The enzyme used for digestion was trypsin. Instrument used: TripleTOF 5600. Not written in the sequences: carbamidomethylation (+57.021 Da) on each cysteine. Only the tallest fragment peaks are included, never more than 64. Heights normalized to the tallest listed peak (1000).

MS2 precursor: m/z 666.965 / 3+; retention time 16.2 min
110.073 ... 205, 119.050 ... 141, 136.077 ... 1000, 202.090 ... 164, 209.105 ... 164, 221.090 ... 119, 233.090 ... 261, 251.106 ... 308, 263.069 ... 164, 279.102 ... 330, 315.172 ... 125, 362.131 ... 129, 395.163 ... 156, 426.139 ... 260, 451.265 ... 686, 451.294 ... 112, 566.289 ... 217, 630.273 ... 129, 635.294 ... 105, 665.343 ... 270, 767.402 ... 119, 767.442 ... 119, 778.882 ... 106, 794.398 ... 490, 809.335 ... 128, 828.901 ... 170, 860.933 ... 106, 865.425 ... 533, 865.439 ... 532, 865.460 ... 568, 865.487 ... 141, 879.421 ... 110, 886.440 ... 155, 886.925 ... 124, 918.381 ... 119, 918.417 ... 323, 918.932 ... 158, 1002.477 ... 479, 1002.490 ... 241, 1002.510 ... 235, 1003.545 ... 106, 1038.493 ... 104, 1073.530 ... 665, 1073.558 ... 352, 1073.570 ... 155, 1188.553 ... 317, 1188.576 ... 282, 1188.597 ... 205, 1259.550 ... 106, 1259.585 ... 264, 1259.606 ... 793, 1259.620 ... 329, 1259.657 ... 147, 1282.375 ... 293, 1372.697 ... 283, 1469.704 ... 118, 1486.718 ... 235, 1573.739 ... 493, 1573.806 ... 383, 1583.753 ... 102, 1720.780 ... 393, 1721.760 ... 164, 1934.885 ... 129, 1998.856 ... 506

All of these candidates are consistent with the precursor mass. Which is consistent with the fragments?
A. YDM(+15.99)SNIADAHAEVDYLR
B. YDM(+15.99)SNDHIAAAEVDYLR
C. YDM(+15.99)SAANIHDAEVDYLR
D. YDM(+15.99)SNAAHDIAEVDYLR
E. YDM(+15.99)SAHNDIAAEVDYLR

A, which is YDM(+15.99)SNIADAHAEVDYLR.

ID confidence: high
Fragment annotation:
110.07,imm. H
136.08,imm. Y
251.11,a2
263.07,internal DM(+15.99)
279.10,b2
362.13,b3-CH4SO
395.16,internal ADAH
426.14,b3
451.27,y3
566.29,y4
778.88,y14-NH3++
794.40,y6
865.44,y7
918.42,y16++
1002.51,y8
1073.53,y9
1188.55,y10
1259.61,y11
1372.70,y12
1469.70,y13-NH3
1486.72,y13
1573.74,y14
1720.78,y15